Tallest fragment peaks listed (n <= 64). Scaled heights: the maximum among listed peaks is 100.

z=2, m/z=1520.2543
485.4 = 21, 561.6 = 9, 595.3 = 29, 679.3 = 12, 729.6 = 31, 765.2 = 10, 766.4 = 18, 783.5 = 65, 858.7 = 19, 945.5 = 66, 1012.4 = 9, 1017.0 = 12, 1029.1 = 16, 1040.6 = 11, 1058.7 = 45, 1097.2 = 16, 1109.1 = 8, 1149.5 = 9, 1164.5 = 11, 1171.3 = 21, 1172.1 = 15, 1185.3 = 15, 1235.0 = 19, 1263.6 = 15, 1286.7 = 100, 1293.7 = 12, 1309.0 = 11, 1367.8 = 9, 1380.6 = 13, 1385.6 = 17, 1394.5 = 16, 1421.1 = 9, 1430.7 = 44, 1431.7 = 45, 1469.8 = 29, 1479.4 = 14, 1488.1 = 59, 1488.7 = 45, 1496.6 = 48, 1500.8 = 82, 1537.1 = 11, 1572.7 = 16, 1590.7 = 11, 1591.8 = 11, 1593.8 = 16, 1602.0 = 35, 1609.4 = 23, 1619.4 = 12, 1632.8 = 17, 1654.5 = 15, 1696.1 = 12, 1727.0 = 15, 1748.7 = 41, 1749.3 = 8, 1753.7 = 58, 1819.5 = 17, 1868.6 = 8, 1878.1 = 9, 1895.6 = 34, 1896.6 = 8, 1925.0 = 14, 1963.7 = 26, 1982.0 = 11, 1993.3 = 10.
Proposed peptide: SAQQVVAVVM[Oxidation]DM[Oxidation]FTDVDLLSEVLEAAAR
Match confidence: 0.99
Elemental formula: C130H215N33O46S2
Calculated mass: 3038.4940 Da
Error: +0.0 ppm
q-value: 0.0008
Measured neutral mass: 3038.494 Da
Order not fixed by the main ion series: S1-V8, V9-D11, S20-E21, V22-R28
Peak annotations:
- 595.3: b6-H2O
- 729.6: y7
- 766.4: b8-NH3
- 783.5: b8
- 945.5: y9
- 1012.4: b10-NH3
- 1040.6: y10-H2O
- 1058.7: y10
- 1263.6: a12 or y23++
- 1286.7: y12
- 1367.8: y13-H2O
- 1385.6: y13
- 1500.8: y14
- 1602.0: y15
- 1654.5: b15
- 1748.7: y16
- 1753.7: b16
- 1868.6: b17
- 1895.6: y17
- 1896.6: y17 isotope
- 1982.0: b18

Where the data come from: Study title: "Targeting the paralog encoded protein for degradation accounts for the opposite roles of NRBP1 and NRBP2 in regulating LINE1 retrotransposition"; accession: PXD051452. The sample was sourced from Homo sapiens. The sample: strain: MCF-7; material: cells; extract: immunoprecipitate, in-gel trypsin digest. The proteins had been digested by trypsin. Fragments were measured at unit resolution, so match them within 0.5 m/z.